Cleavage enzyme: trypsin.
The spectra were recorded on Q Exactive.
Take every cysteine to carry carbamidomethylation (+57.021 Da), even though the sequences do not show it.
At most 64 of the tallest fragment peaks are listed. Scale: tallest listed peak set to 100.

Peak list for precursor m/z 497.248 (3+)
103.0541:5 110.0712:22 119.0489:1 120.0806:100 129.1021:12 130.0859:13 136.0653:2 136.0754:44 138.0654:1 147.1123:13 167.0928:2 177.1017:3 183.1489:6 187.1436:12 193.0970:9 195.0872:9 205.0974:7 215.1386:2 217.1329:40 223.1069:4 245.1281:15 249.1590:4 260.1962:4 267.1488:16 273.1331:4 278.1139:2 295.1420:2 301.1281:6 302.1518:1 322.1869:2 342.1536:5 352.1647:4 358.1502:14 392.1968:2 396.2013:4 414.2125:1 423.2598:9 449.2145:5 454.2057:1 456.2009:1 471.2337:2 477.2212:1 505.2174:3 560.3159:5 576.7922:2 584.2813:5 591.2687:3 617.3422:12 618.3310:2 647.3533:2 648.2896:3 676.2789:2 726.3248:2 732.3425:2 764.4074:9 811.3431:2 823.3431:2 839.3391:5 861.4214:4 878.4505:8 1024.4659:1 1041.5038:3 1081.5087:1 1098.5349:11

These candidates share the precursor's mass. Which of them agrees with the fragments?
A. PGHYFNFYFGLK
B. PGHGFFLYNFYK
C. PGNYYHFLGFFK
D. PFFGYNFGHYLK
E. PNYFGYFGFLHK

PFFGYNFGHYLK, candidate D.

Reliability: 99%
Ion assignments:
110.0712 imm(H)
120.0806 imm(F)
129.1021 y1-H2O
130.0859 y1-NH3
136.0754 imm(Y)
147.1123 y1
167.0928 int. GH-CO
177.1017 int. FG-CO
195.0872 int. GH
205.0974 int. FG
217.1329 a2
245.1281 b2
260.1962 y2
267.1488 int. FF-CO
273.1331 int. HY-CO
278.1139 int. YN
295.1420 int. FF
301.1281 int. HY
342.1536 int. FGH
352.1647 int. FFG
358.1502 int. GHY
392.1968 b3
414.2125 int. HYL
423.2598 y3
449.2145 b4
456.2009 int. NFGH
471.2337 int. GHYL
505.2174 int. FGHY
560.3159 y4
617.3422 y5
726.3248 b6
764.4074 y6
861.4214 y7-NH3
878.4505 y7
1041.5038 y8
1081.5087 y9-NH3
1098.5349 y9